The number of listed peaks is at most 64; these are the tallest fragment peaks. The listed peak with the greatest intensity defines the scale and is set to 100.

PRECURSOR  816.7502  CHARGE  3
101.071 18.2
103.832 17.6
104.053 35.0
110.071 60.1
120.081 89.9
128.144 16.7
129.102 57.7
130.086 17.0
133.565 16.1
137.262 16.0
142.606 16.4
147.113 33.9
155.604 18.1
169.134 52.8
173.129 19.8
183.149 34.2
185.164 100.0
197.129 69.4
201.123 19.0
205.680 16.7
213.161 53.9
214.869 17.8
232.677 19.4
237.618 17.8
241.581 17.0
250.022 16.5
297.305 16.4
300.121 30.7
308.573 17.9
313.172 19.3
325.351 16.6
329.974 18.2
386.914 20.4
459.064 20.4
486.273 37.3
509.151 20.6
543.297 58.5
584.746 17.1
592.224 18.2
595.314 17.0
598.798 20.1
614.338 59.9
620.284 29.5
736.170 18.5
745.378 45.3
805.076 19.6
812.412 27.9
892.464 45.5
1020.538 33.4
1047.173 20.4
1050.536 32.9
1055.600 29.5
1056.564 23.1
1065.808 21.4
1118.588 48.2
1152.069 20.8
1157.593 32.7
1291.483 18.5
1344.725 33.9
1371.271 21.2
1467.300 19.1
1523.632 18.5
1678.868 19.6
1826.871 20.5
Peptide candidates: {"LVPVVNNRLFDMSAFMAGPGNAK": 0.90}
Molecular formula: C109H174N30O30S2
Calculated monoisotopic mass: 2447.2454 Da
Matched intensity: 38%
Precursor neutral mass: 2447.229 Da
Fragment matches: [(147.113, "y1+"), (486.273, "y5+"), (543.297, "y6+"), (614.338, "y7+"), (745.378, "y8+"), (1826.871, "y17+"), (1118.588, "y21++"), (213.161, "b2+"), (129.102, "y1-H2O+"), (130.086, "y1-NH3+"), (201.123, "y2-NH3+"), (1050.536, "b20-NH3++"), (185.164, "a2+"), (104.053, "imm. M"), (120.081, "imm. F")]

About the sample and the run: Material from Homo sapiens was analysed. The protein sample was treated with trypsin for digestion. The fragments were produced by HCD.